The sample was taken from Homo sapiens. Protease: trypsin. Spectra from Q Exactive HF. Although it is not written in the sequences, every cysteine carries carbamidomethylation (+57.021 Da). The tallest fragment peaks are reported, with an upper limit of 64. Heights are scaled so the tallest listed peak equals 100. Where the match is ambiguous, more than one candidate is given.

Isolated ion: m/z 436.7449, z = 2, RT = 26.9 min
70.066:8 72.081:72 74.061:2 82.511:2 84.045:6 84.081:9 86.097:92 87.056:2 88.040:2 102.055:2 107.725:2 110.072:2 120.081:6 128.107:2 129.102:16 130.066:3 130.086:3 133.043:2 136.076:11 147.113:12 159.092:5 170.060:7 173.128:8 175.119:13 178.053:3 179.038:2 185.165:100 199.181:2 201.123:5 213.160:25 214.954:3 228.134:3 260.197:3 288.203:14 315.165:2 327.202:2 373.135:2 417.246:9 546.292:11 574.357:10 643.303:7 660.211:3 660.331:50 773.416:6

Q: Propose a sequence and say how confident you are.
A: VLNQ(+0.98)ELR
Estimated confidence: 99%

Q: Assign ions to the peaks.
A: {"175.119": "y1+ +R", "288.203": "y2+ +L", "417.246": "y3+ +E", "546.292": "y4+ +Q(+0.98)", "660.331": "y5+ +N", "773.416": "y6+ +L", "213.160": "b2+ +VL", "327.202": "b3+ +N", "643.303": "y5-NH3+", "185.165": "a2+", "228.134": "int(LN)", "373.135": "int(NQ(+0.98)E)", "72.081": "imm V", "84.045": "imm E-H2O", "86.097": "imm L/I", "87.056": "imm N", "102.055": "imm E"}